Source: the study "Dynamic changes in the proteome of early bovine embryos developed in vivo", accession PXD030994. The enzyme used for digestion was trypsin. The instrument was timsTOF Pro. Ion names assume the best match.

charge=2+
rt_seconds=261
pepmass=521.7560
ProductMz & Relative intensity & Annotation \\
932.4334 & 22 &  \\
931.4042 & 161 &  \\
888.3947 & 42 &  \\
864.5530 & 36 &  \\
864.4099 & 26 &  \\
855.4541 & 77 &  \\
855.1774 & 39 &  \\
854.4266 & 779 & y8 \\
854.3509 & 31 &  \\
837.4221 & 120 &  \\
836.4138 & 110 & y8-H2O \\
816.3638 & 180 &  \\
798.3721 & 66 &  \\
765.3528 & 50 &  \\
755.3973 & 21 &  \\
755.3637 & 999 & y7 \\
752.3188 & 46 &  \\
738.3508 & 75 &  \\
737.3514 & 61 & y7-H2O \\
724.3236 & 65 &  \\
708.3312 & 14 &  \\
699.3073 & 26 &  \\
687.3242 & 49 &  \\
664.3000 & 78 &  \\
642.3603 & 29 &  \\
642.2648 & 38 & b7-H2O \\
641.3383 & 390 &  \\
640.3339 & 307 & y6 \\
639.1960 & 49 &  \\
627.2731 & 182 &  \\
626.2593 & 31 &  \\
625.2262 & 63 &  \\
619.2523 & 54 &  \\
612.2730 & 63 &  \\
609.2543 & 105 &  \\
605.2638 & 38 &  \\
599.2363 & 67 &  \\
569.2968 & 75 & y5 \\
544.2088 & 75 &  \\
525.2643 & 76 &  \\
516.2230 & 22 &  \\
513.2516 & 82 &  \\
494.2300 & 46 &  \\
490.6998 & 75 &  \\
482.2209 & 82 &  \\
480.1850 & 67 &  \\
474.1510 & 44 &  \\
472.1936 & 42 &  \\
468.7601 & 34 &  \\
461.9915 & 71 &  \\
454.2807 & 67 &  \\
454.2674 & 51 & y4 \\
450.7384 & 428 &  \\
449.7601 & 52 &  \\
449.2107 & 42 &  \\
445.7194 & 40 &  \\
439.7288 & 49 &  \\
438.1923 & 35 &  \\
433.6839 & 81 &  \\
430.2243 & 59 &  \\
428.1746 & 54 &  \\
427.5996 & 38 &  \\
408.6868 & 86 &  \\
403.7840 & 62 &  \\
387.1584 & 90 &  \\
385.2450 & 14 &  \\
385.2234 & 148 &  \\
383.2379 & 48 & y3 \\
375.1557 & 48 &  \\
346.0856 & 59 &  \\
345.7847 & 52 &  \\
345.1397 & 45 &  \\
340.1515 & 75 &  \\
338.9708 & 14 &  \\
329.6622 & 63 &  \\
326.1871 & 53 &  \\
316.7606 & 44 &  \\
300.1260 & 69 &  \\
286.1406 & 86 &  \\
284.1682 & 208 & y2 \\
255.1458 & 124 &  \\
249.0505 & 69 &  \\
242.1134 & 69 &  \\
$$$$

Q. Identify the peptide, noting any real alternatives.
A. STVDADAVHK, probability 0.99